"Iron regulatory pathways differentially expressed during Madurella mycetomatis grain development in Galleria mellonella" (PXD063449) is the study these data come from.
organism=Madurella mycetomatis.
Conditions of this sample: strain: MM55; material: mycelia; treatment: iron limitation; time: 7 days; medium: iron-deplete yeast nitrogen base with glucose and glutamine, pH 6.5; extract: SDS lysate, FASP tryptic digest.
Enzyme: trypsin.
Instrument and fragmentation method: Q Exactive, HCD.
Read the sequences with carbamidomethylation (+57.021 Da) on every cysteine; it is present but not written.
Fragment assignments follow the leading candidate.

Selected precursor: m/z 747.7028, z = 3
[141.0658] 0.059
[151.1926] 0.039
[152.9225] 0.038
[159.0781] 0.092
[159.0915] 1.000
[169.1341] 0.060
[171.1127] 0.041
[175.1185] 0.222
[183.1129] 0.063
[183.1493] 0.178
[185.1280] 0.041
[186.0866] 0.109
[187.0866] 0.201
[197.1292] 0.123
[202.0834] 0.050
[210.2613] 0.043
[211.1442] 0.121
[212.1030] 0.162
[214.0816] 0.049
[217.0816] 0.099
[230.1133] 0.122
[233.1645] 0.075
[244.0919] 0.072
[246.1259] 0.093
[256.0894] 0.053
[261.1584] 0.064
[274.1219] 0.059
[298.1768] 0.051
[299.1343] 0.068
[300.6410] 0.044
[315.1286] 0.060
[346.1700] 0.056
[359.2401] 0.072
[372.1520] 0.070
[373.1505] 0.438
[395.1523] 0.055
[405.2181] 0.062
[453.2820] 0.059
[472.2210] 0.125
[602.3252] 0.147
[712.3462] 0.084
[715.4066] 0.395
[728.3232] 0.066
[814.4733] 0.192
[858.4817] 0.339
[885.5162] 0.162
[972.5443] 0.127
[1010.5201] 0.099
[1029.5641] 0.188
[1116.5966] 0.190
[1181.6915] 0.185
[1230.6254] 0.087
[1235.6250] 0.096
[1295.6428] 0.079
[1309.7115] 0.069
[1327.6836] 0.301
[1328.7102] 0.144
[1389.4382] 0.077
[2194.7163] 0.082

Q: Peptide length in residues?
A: 23 residues in total.

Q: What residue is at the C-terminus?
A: R = arginine.

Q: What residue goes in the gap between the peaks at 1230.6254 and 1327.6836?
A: The gap amounts to 97.0582; the matching residue is proline (P) at residue mass 97.0528.

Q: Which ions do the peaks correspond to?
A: y1 +R = 175.1185, y3 +AI = 359.2401, y5 +NE = 602.3252, y6 +L = 715.4066, y7 +V = 814.4733, y8 +A = 885.5162, y9 +S = 972.5443, y10 +G = 1029.5641, y11 +S = 1116.5966, y12 +N = 1230.6254, y13 +P = 1327.6836, b3 +DAW = 373.1505, b4 +V = 472.2210, b8 = 728.3232, a2 = 159.0781, VA internal = 171.1127, AI internal = 185.1280, AGG internal = 186.0866, NS internal = 202.0834, PN internal = 212.1030, NE internal = 244.0919, PNS internal = 299.1343, NEA internal = 315.1286, immonium W = 159.0915

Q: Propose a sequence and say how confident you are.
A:
  DAWVAGGAADPNSGSAVLNEAIR | 99%

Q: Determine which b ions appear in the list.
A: b3, b4 and b8.